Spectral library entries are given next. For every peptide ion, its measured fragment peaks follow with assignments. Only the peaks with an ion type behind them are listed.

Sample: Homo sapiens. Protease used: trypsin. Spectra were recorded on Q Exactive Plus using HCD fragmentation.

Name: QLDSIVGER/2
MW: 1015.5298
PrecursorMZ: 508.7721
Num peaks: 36
101.07 6 a1
112.09 2 immonium R-NH3
158.09 8 y1-NH3
173.13 7 int(SI-CO)
175.07 13 int(DS-CO)
175.12 38 y1
185.06 4 int(DS-H2O)
201.12 2 int(SI)
203.07 6 int(DS)
214.15 39 a2
224.14 22 b2-H2O
225.12 29 b2-NH3
242.15 6 b2
287.13 2 y2-NH3
298.14 7 int(LDS-H2O)
304.16 4 y2
316.15 5 int(LDS)
339.17 16 b3-H2O
340.15 15 b3-NH3
343.17 1 y3-H2O
344.16 10 y3-NH3
357.17 2 b3
361.18 67 y3
426.20 8 b4-H2O
427.18 21 b4-NH3
443.23 8 y4-NH3
460.25 100 y4
499.77 76 parent-H2O^2+
539.28 2 b5-H2O
573.34 24 y5
642.36 1 y6-H2O
660.37 47 y6
757.38 3 y7-H2O
775.39 91 y7
824.41 1 b8-H2O
888.48 10 y8
Confidence: 99%